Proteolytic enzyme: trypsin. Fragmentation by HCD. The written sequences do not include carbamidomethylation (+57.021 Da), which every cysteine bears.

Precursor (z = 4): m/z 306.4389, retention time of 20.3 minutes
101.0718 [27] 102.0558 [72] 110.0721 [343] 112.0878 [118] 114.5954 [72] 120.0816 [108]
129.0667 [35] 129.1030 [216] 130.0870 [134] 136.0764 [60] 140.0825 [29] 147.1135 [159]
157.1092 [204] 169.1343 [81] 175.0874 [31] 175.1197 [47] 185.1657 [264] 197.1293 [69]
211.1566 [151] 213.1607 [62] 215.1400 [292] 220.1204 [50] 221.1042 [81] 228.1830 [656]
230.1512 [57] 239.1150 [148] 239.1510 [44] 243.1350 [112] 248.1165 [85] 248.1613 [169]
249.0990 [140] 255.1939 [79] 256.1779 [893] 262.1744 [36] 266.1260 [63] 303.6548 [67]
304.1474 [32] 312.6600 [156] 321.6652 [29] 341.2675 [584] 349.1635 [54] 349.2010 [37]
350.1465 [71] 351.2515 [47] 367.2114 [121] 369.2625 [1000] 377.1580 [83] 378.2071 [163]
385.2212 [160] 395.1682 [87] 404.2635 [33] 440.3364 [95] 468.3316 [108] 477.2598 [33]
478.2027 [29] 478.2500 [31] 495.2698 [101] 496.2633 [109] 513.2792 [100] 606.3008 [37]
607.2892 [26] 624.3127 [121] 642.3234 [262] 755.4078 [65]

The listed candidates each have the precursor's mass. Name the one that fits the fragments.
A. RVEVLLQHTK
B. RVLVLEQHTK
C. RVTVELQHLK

Choice B (RVLVLEQHTK). b and y ions matched: 5 for A, 11 for B and 2 for C.

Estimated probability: 99%
Matched peaks: y1+ 147.1135; y2+ 248.1613; y3+ 385.2212; y4+ 513.2792; y5+ 642.3234; y5++ 321.6652; y6+ 755.4078; y6++ 378.2071; b2+ 256.1779; b3+ 369.2625; b4+ 468.3316; y1-H2O+ 129.1030; y1-NH3+ 130.0870; y2-H2O+ 230.1512; y3-H2O+ 367.2114; y4-H2O+ 495.2698; y5-H2O+ 624.3127; y5-H2O++ 312.6600; b2-NH3+ 239.1510; b3-H2O+ 351.2515; a2+ 228.1830; a3+ 341.2675; a4+ 440.3364; int VL-CO 185.1657; int VL 213.1607; int LE-CO 215.1400; int HT-H2O 221.1042; int HT 239.1150; int LE 243.1350; int QH 266.1260; int EQH-H2O 377.1580; int EQH 395.1682; Imm-Q 101.0718; Imm-E 102.0558; Imm-H 110.0721; Imm-R-NH3 112.0878